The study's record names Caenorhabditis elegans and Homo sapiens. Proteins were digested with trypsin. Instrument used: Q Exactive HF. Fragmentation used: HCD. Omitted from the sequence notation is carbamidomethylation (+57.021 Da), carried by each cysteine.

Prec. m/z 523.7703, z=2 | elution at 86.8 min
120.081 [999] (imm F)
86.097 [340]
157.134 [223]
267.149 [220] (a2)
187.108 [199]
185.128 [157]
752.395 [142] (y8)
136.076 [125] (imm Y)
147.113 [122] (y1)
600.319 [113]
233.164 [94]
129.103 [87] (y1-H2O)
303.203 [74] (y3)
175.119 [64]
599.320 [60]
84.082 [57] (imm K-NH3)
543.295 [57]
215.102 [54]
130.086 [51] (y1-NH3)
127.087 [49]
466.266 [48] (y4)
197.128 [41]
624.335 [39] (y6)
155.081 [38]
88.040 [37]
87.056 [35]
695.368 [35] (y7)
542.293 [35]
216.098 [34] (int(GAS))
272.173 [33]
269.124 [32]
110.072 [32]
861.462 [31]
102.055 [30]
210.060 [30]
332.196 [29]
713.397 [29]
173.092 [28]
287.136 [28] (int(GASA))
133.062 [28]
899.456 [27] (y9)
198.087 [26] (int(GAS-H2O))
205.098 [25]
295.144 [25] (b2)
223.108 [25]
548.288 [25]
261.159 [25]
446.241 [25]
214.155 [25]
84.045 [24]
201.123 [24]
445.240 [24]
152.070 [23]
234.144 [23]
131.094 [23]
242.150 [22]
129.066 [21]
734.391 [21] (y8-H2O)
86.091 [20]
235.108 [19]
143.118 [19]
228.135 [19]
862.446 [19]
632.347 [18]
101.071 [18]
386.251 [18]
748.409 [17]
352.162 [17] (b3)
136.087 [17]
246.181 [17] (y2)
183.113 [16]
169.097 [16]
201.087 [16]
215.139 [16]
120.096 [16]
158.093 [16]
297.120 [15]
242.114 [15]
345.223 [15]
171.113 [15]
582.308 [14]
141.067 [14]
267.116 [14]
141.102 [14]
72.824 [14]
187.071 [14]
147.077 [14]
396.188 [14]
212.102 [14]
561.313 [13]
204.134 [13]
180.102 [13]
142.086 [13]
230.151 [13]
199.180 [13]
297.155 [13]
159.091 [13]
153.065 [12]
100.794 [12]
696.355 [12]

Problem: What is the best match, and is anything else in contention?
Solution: FFGASAYGVK
Estimated probability: 99%

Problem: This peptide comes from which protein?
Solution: Cathepsin B-like cysteine proteinase 6 (cpr-6, P43510, Caenorhabditis elegans), residues 251 to 260.

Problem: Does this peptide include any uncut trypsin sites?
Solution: The peptide contains none.

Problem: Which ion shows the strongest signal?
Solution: It is imm F at m/z 120.081: the immonium ion of phenylalanine.

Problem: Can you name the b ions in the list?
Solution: b2 and b3.